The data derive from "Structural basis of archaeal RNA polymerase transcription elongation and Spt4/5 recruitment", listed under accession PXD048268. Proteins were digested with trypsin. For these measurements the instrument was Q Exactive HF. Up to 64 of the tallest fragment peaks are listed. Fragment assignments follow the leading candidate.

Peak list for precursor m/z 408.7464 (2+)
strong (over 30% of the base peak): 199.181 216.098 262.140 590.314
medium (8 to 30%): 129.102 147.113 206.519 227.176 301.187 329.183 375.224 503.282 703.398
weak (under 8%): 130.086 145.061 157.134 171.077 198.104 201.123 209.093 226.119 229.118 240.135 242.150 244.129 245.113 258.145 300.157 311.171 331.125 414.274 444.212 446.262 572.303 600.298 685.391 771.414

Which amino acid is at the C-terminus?
Lysine (K)

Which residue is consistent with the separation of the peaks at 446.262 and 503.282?
A gap of 57.020 fits glycine (G), residue mass 57.021.

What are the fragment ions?
y1 +K (147.113); y2 +D (262.140); y3 +I (375.224); y4 +A (446.262); y5 +G (503.282); y6 +S (590.314); y7 +L (703.398); b2 +LL (227.176); y1-18 (129.102); y1-17 (130.086); y2-18 (244.129); y2-17 (245.113); y6-18 (572.303); y7-18 (685.391); a2 (199.181); SG internal (145.061); LS internal (201.123); SGA internal (216.098); ID internal (229.118); LSG-18 internal (240.135); GAI internal (242.150); LSG internal (258.145); AID internal (300.157); LSGA internal (329.183)

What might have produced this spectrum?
{"LLSGAIDK": "99%"}

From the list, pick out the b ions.
b2.